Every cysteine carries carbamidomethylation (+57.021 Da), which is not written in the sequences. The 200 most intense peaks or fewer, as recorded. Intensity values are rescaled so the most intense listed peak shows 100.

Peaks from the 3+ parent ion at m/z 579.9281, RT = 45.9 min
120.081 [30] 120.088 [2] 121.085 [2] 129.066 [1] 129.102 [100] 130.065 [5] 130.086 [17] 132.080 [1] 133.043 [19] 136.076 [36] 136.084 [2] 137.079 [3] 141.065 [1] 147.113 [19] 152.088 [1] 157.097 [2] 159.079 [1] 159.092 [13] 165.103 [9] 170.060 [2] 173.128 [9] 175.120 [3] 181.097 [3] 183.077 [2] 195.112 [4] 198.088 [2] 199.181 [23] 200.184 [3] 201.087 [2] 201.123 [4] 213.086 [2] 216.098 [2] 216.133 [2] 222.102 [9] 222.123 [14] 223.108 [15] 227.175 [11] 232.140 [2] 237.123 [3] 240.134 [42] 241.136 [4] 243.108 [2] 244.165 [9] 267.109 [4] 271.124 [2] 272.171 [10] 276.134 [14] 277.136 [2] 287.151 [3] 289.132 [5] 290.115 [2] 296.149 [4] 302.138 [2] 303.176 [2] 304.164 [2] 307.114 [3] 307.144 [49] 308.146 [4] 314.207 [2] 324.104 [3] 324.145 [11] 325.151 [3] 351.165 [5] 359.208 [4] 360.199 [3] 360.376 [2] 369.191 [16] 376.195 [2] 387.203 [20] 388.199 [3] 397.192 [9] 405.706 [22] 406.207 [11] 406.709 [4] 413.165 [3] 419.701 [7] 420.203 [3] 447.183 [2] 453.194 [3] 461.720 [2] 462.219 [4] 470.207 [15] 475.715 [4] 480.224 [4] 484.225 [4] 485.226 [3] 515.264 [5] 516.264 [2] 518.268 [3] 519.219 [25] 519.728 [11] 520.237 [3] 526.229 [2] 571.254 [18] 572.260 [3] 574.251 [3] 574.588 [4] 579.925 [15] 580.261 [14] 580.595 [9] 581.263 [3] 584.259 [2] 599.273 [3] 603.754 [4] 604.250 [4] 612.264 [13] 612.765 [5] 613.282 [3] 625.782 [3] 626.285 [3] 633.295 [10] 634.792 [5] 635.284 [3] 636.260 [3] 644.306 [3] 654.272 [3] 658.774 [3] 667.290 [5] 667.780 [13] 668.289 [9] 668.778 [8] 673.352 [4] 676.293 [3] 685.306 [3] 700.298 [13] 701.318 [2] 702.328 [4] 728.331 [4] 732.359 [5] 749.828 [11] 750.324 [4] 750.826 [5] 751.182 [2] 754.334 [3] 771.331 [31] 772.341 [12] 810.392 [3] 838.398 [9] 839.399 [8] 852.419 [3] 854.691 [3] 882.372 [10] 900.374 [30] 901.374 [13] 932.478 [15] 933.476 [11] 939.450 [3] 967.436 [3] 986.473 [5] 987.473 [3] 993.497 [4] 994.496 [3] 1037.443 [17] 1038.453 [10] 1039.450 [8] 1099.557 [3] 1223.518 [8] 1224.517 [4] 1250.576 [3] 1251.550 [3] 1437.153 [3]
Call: (pyro)-QKFQWHEAETYCK - very strong, 99%
Modified residues: cyclisation to pyroglutamate on the N-terminus
Chemical formula: C79H108N20O23S
Monoisotopic mass: 1736.7617 Da
Matched intensity: 70%
Cleavages seen: 11 of 12
Fragment assignments: 147.11 y1 +K, 307.14 y2 +C, 470.21 y3 +Y, 571.25 y4 +T, 700.30 y5 +E, 771.33 y6 +A, 900.37 y7 +E, 1037.44 y8 +H, 519.22 y8 2+, 1223.52 y9 +W, 612.26 y9 2+, 676.29 y10 2+ +Q, 749.83 y11 2+ +F, 240.13 b2 +(pyro)-QK, 387.20 b3 +F, 515.26 b4 +Q, 838.40 b6 +WH, 419.70 b6 2+, 967.44 b7 +E, 484.23 b7 2+, 584.26 b9 2+ +AE, 634.79 b10 2+ +T, 129.10 y1-H2O, 130.09 y1-NH3, 289.13 y2-H2O, 290.12 y2-NH3, 882.37 y7-H2O, 603.75 y9-NH3 2+, 667.29 y10-H2O 2+, 667.78 y10-NH3 2+, 222.12 b2-H2O, 223.11 b2-NH3, 369.19 b3-H2O, 475.72 b7-NH3 2+, 1250.58 b10-H2O, 1251.55 b10-NH3, 625.78 b10-H2O 2+, 626.29 b10-NH3 2+, 359.21 a3, 939.45 a7, 574.25 p-NH3 3+, 579.93 p 3+, 183.08 internal-EA-H2O, 201.09 internal-EA, 267.11 internal-HE, 276.13 internal-FQ, 296.15 internal-WH-CO, 302.14 internal-AET, 324.10 internal-YC, 324.15 internal-WH, 599.27 internal-FQWH, 120.08 imm(F), 133.04 imm(C(cam)), 136.08 imm(Y), 159.09 imm(W), 121.09 imm(F) M+1, 137.08 imm(Y) M+1, 241.14 b2 M+1, 277.14 internal-FQ M+1, 308.15 y2 M+1, 325.15 internal-WH M+1, 420.20 b6 2+ M+1, 516.26 b4 M+1, 572.26 y4 M+1, 574.59 p-NH3 3+ M+1, 580.26 p 3+ M+1, 580.60 p 3+ M+2, 604.25 y9-NH3 2+ M+1, 612.77 y9 2+ M+1, 750.32 y11 2+ M+1, 750.83 y11 2+ M+2, 772.34 y6 M+1, 839.40 b6 M+1, 901.37 y7 M+1, 1038.45 y8 M+1, 1039.45 y8 M+2, 1224.52 y9 M+1

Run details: Material from Homo sapiens was analysed. The sample: material: extracellular vesicles from monocyte-derived macrophages. The proteins were cleaved with trypsin. Note that fragmentation was by HCD.